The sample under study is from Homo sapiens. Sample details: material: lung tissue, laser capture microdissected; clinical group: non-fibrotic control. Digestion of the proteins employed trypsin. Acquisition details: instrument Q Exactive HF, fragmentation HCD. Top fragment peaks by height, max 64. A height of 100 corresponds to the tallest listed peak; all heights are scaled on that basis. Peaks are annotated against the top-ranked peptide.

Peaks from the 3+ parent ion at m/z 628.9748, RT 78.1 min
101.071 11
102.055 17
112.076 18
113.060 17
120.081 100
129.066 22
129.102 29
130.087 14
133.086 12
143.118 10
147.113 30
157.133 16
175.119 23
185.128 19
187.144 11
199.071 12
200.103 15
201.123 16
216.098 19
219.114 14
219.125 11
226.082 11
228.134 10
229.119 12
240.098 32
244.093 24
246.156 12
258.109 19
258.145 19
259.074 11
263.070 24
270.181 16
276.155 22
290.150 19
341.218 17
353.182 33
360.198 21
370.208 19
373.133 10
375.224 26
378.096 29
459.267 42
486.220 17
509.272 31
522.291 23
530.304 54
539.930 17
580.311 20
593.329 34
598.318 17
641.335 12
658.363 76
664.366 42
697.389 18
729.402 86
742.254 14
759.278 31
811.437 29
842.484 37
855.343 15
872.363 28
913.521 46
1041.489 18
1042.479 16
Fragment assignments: 147.113 -> y1 | 276.155 -> y2 | 375.224 -> y3 | 522.291 -> y4 | 593.329 -> y5 | 664.366 -> y6 | 811.437 -> y7 | 1041.489 -> y9 | 258.109 -> b2 | 598.318 -> b5 | 697.389 -> b6 | 129.102 -> y1-H2O | 130.087 -> y1-NH3 | 258.145 -> y2-H2O | 240.098 -> b2-H2O | 353.182 -> b3-H2O | 509.272 -> b4-H2O | 580.311 -> b5-H2O | 102.055 -> a1 | 290.150 -> int FAA | 341.218 -> int LK[+27.9949]A | 378.096 -> int M[+15.9949]DD | 101.071 -> imm(Q) | 120.081 -> imm(F)
ID: EQLK[+27.9949]AVM[+15.9949]DDFAAFVEK, fairly high
Modifications: formylation on K4 and oxidation on M7 | Elemental formula: C84H129N19O28S | Calculated mass: 1883.8975 Da | Explained intensity: 42% | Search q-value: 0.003 | Measured neutral mass: 1883.903 Da